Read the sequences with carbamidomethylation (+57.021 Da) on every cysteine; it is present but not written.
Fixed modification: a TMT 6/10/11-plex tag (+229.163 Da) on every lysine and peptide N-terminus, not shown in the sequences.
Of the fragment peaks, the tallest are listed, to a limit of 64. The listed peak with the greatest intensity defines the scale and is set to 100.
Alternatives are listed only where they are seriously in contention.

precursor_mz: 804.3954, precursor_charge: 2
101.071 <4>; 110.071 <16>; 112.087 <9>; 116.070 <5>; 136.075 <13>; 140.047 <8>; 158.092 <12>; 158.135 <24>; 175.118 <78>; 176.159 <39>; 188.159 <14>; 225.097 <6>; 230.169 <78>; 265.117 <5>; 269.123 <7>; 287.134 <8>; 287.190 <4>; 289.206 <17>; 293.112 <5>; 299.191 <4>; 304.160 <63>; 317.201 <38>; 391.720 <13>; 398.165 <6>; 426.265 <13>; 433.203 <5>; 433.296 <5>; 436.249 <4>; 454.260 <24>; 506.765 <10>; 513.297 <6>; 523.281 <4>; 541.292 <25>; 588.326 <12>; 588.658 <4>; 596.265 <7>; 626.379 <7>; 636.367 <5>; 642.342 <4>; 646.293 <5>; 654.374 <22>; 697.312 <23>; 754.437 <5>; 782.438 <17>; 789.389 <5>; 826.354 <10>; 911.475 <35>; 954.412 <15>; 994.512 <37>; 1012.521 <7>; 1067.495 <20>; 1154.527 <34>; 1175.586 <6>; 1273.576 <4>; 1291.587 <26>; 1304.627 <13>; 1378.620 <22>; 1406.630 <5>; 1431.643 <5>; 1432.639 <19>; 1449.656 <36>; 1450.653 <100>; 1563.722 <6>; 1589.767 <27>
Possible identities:
* SHSLQETYEER 99%
Mods: only the fixed ones
Chemical formula: C65[13C]4H107N18[15N]O25
Monoisotopic mass: 1606.7790 Da
Share of listed intensity explained: 68%
Bonds covered: 10 of 10
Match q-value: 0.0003
From protein: Septin (NEMVEDRAFT_v1g169560, A7SE59)
Observed mass: 1606.776 Da
Annotation: 175.118 (y1) | 304.160 (y2) | 433.203 (y3) | 596.265 (y4) | 697.312 (y5) | 826.354 (y6) | 954.412 (y7) | 1067.495 (y8) | 1154.527 (y9) | 1291.587 (y10) | 646.293 (y10^2) | 317.201 (b1) | 454.260 (b2) | 541.292 (b3) | 654.374 (b4) | 782.438 (b5) | 391.720 (b5^2) | 911.475 (b6) | 1012.521 (b7) | 506.765 (b7^2) | 1175.586 (b8) | 1304.627 (b9) | 158.092 (y1-NH3) | 287.134 (y2-NH3) | 1273.576 (y10-H2O) | 436.249 (b2-H2O) | 523.281 (b3-H2O) | 636.367 (b4-H2O) | 994.512 (b7-H2O) | 289.206 (a1) | 426.265 (a2) | 513.297 (a3) | 626.379 (a4) | 754.437 (a5) | 225.097 (int(HS)) | 265.117 (int(TY)) | 293.112 (int(YE)) | 101.071 (Imm-Q) | 110.071 (Imm-H) | 112.087 (Imm-R-NH3) | 136.075 (Imm-Y) | 230.169 (intact tag)

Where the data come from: Source species: Nematostella vectensis. Proteins were subjected to digestion with trypsin. Instrument = Q Exactive.